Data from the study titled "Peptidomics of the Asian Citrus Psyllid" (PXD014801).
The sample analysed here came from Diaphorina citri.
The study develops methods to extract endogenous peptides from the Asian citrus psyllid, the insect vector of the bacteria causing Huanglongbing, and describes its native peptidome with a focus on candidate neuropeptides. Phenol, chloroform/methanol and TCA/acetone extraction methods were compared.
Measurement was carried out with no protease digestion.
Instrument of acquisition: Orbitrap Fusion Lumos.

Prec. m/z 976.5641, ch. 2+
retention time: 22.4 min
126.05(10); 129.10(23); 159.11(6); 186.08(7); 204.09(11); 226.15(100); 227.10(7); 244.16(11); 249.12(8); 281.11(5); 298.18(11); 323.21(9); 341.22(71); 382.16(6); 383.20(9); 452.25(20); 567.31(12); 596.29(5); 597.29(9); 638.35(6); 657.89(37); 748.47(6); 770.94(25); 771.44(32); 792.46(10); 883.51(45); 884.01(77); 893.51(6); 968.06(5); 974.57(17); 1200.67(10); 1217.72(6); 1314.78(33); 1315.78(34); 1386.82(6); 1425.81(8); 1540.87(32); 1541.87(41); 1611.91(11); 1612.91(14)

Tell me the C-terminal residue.
K = lysine.

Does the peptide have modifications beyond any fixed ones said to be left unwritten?
No modification to report.

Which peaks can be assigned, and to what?
129.10: y1-H2O+ | 159.11: a2+ | 226.15: y2-H2O+ | 227.10: internal-PE | 244.16: y2+ | 298.18: internal-VTP | 323.21: y3-H2O+ | 341.22: y3+ | 452.25: y4-H2O+ | 567.31: y5+ | 638.35: b6+ | 657.89: y12++ | 770.94: y14++ | 771.44: y14++ isotope | 792.46: y7+ | 883.51: y16++ | 884.01: y16++ isotope | 893.51: y8+ | 974.57: y9-H2O+ | 1217.72: y11+ | 1314.78: y12+ | 1315.78: y12+ isotope | 1425.81: y13-H2O+ | 1540.87: y14+ | 1541.87: y14+ isotope | 1611.91: b15+ | 1612.91: b15+ isotope

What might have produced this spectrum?
SVPKPEPPKVTPKPEPPK
Assignment confidence: 0.99
Also possible: none found

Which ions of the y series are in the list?
y2, y3, y5, y7, y8, y11, y12, y14 and y16.

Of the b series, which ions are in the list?
b6 and b15.

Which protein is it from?
ER degradation-enhancing alpha-mannosidase-like protein 1 (LOC103510601, A0A3Q0IWM0), residues 376 to 393; number of other genes with the same peptide: 2.